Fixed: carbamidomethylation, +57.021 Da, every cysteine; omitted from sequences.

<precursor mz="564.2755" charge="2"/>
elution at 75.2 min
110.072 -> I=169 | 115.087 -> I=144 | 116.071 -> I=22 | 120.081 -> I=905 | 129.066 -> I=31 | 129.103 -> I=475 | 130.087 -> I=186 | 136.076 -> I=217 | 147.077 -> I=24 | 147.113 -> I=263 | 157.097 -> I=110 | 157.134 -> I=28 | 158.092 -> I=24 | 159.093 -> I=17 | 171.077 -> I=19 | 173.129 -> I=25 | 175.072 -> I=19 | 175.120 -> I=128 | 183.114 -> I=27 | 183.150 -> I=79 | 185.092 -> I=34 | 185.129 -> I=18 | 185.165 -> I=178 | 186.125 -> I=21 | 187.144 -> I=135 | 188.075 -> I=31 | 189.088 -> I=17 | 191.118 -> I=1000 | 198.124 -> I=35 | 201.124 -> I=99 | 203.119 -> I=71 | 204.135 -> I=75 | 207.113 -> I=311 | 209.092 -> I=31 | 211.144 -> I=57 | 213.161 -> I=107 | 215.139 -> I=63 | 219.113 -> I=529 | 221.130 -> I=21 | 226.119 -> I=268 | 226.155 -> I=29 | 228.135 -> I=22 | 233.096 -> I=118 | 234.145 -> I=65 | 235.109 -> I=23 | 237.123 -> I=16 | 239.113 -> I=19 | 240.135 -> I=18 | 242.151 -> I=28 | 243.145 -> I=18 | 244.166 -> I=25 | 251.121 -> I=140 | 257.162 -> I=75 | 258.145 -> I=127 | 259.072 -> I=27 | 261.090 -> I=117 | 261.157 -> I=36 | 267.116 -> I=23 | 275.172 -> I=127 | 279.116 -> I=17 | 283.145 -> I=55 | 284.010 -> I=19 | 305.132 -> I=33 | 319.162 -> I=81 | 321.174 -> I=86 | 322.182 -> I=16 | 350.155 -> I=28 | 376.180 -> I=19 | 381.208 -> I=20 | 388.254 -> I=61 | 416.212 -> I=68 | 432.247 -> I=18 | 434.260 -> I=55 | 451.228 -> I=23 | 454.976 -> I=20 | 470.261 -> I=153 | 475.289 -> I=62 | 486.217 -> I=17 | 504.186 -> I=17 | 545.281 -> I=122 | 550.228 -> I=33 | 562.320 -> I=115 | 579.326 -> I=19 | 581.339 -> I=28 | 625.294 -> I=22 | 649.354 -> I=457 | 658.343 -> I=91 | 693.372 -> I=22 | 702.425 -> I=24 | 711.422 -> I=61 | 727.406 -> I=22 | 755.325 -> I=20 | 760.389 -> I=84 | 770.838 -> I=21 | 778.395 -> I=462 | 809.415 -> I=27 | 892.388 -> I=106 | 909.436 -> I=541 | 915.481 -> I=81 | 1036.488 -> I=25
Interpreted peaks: 147.113 y1 +K, 275.172 y2 +Q, 388.254 y3 +L, 475.289 y4 +S, 562.320 y5 +S, 649.354 y6 +S, 778.395 y7 +E, 909.436 y8 +M, 219.113 b2 +AF, 350.155 b3 +M, 129.103 y1-H2O, 130.087 y1-NH3, 257.162 y2-H2O, 258.145 y2-NH3, 760.389 y7-H2O, 191.118 a2, 147.077 SS-CO internal, 173.129 SL-CO internal, 175.072 SS internal, 183.114 SL-H2O internal, 201.124 SL internal, 233.096 ME-CO internal, 242.151 LQ internal, 251.121 FM-CO internal, 261.090 ME internal, 279.116 FM internal, 416.212 SSLQ internal, 120.081 immonium F
Ranking:
1. AFMESSSLQK (99%)
Elemental formula: C48H78N12O17S
Precursor mass error: +3.2 ppm
Explained intensity: 60%
Backbone bonds with an ion: 8 of 9
Protein match: Tectonic-like complex member MKS1 (MKS1, Q9NXB0)
Position in protein: 498-507
Residues whose order the peaks leave open: A1-F2

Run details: Organism: Homo sapiens. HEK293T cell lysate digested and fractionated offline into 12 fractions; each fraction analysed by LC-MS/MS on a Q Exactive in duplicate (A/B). The digest was prepared with trypsin. How were the ions fragmented? By HCD.